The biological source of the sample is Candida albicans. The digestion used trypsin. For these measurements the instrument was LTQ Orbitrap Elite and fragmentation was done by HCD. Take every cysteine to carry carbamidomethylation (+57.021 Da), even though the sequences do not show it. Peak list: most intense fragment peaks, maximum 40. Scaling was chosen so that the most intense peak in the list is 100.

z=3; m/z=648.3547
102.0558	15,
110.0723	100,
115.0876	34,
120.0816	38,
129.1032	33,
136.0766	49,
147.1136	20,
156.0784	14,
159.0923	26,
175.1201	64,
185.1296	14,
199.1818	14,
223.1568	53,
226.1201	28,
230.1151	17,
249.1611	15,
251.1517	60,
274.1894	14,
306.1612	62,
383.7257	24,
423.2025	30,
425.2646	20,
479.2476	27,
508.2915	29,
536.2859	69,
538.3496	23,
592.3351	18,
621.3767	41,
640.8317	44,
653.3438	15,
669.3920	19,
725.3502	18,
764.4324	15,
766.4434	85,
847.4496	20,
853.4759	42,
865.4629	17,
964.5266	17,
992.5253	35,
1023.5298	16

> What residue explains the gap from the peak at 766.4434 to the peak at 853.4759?
The gap is 87.0325, which matches serine (S), residue mass 87.0320.

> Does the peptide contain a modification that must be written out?
Nope.

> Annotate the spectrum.
175.1201 = y1; 425.2646 = y3; 538.3496 = y4; 669.3920 = y5; 766.4434 = y6; 383.7257 = y6++; 853.4759 = y7; 479.2476 = b4; 592.3351 = b5; 865.4629 = b8; 847.4496 = b8-H2O; 110.0723 = immonium H

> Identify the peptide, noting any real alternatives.
1) LPMHIVSSPQSPMIHLR | 0.99

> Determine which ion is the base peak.
m/z 110.0723 is due to immonium H, that is, the immonium ion of histidine.